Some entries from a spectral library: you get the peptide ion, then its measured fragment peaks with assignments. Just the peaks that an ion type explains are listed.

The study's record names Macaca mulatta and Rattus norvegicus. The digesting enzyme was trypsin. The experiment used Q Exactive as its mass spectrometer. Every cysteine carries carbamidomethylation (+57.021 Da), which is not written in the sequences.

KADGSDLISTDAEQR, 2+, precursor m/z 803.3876
• 806.365 <100%> y7
• 919.440 <65%> y8
• 503.254 <58%> y4
• 1406.635 <55%> y13
• 1291.606 <54%> y12
• 1032.525 <50%> y9
• 303.176 <46%> y2
• 794.880 <41%> prec-NH3++
• 315.165 <40%> b3
• 175.118 <37%> y1
• 574.243 <35%> b6
• 1234.579 <32%> y11
• 1477.685 <21%> y14
• 354.177 <20%> b4-H2O
• 200.139 <18%> b2
• 800.405 <14%> b8
Probability correct: 99%

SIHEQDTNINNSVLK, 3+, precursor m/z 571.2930
• 129.102 <100%> y1-H2O
• 674.383 <75%> y6
• 147.113 <44%> y1
• 338.182 <41%> b3
• 925.400 <27%> b8
• 560.339 <27%> y5
• 787.467 <27%> y7
• 130.086 <24%> y1-NH3
• 260.197 <23%> y2
• 710.307 <21%> b6
• 173.128 <21%> a2
• 467.224 <20%> b4
• 397.181 <19%> b7-H2O++
• 595.287 <17%> b5
• 811.359 <16%> b7
• 793.340 <16%> b7-H2O
• 201.122 <15%> b2
• 657.352 <12%> y6-NH3
• 510.194 <11%> internal HEQD
• 267.109 <11%> internal HE
• 901.505 <11%> y8
Probability correct: 99%

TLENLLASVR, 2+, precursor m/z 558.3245
• 86.097 <100%> imm(L/I)
• 187.143 <95%> a2
• 901.503 <54%> y8
• 545.338 <34%> y5
• 772.464 <29%> y7
• 215.138 <28%> b2
• 432.254 <25%> y4
• 175.119 <17%> y1
• 658.418 <12%> y6
• 84.045 <12%> imm(E-H2O)
• 102.055 <10%> imm(E)
• 361.217 <8%> y3
• 357.175 <6%> internal LEN
• 244.092 <6%> internal EN
• 884.473 <5%> y8-NH3
• 344.186 <5%> b3
• 187.108 <4%> internal SV
Probability correct: 99%